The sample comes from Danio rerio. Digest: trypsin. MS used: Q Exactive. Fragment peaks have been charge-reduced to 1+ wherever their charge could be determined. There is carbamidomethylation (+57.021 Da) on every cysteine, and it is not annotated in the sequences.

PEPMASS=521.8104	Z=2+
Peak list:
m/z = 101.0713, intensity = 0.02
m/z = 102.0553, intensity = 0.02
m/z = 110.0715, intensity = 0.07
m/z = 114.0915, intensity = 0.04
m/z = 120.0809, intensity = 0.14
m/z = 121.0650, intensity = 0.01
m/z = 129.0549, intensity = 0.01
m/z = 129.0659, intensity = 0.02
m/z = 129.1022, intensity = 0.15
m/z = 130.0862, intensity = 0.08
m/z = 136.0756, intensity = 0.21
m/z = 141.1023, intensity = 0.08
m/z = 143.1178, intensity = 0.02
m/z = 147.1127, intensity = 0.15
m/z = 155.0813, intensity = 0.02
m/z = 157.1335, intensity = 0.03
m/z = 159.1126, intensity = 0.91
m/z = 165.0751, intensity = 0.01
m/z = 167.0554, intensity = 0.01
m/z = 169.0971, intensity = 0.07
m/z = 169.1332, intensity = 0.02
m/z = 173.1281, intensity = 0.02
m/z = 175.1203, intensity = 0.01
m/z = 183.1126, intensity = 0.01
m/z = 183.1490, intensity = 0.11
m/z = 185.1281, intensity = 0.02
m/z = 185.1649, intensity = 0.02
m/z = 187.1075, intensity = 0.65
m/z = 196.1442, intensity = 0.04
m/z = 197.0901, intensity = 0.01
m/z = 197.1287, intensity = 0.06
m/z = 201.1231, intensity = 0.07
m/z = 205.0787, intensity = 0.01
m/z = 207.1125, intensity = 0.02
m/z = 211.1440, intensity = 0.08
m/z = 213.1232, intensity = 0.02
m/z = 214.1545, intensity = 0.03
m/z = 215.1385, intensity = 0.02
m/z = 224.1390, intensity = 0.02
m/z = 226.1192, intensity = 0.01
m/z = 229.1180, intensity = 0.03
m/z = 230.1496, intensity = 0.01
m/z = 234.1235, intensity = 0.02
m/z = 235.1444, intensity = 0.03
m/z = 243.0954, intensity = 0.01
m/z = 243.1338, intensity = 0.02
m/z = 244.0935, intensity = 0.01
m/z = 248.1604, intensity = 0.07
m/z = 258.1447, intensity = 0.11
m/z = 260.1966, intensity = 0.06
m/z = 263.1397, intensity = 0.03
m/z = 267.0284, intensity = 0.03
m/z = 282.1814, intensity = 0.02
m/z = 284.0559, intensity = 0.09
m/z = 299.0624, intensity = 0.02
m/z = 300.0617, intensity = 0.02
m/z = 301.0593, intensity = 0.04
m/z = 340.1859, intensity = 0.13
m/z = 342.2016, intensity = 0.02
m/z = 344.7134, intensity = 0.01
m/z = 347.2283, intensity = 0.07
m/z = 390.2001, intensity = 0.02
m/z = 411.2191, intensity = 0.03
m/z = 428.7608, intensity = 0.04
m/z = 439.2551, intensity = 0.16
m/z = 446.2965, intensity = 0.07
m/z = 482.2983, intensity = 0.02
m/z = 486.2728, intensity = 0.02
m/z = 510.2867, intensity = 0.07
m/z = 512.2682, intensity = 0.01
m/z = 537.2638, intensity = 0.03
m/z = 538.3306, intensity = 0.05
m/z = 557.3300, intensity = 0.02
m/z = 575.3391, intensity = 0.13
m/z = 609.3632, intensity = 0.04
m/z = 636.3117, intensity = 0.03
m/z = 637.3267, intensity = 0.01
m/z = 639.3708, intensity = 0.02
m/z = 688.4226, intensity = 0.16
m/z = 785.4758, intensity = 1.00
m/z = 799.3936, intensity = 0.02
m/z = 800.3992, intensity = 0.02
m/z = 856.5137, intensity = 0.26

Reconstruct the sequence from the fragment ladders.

Given a precursor m/z of 521.8104 and a charge of 2+, the neutral mass equals 1041.606 Da.

Take water plus a proton (19.018) as the start and read the y series from the C-terminus:
y1 147.1127: +128.0949 = K
y2 248.1604: +101.0477 = T
y3 347.2283: +99.0679 = V
y4 446.2965: +99.0682 = V
y5 575.3391: +129.0426 = E
y6 688.4226: +113.0835 = L/I
y7 785.4758: +97.0532 = P
y8 856.5137: +71.0379 = A
Remaining mass between the last y ion and MH+: 186.10 = tentatively S + V, order unknown

b ladder, read from the N-terminal end, beginning with a proton (1.007):
b2 187.1075: +186.1002 = tentatively S + V, order unknown
b3 258.1447: +71.0372 = A

Together the steps give <gap 186.1002>APLEVVTK, with each open stretch written as its mass. I and L are not distinguished.

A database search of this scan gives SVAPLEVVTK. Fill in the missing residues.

- SV: calculated 186.100, observed 186.1002
The peptide's calculated mass is 1041.607 Da.

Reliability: near certain
Assigned peaks: y1 (147.1127), y2 (248.1604), y3 (347.2283), y4 (446.2965), y5 (575.3391), y6 (688.4226), y6++ (344.7134), y7 (785.4758), y8 (856.5137), y8++ (428.7608), b2 (187.1075), b3 (258.1447), y1-H2O (129.1022), y1-NH3 (130.0862), y5-H2O (557.3300), b2-H2O (169.0971), a2 (159.1126), a3 (230.1496), internal VT-CO (173.1281), internal VT-H2O (183.1126), internal PL-CO (183.1490), internal VT (201.1231), internal PL (211.1440), internal LE-CO (215.1385), internal EV (229.1180), internal LE (243.1338), internal APL (282.1814), internal PLE (340.1859), internal LEV (342.2016), internal PLEV (439.2551), internal PLEVVT (639.3708), E immonium (102.0553)